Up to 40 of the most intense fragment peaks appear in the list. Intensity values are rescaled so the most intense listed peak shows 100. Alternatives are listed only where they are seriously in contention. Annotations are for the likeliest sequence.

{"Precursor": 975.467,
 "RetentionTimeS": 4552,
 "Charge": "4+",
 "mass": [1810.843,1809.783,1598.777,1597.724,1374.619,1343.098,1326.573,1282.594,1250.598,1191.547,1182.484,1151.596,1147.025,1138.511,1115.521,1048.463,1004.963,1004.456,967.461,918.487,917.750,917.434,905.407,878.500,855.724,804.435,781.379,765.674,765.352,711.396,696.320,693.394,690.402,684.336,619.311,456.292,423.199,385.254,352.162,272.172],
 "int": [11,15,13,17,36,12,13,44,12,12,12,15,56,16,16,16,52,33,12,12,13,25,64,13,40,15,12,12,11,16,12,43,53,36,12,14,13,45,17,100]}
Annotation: y2 272.172, y3 385.254, y4 456.292, y6 690.402, b8-H2O 693.394, b8 711.396, y7 804.435, y17 2+ 905.407, y8 918.487, y19 2+ 1004.456, y19 2+ iso1 1004.963, y22-NH3 2+ 1138.511, y22 2+ 1147.025, b13 1151.596, y25 2+ 1282.594, y27 2+ 1374.619, y15 1597.724, y17 1809.783
Best hit: TVVGPSVAPGNTAPSPSSPTSPTPDGTASSEM(ox)NNPHAIPR
Confidence in the match: 90%
PTMs: oxidation on M32
Formula: C163H260N48O61S
Matched intensity: 65%
Backbone bonds with an ion: 13 of 39
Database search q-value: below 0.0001
Organism: Mus musculus
Observed mass: 3897.839 Da
Residues whose order the peaks leave open: T1-A8, P9-A13, P14-S15, P16-S18, P19-S21, P22-T23, P24-D25, G26-M32, P35-H36, P39-R40

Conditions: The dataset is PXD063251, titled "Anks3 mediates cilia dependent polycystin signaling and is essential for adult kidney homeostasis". The specimen is from Mus musculus. Sample conditions: strain: Pkd1 flox/flox; Pax8rtTA; TetOCre; material: primary kidney cell culture; extract: anti-Anks3 immunoprecipitate, 75 kDa gel band. The peptides come from proteins digested with trypsin. Measurements were performed with Q Exactive Plus as the instrument.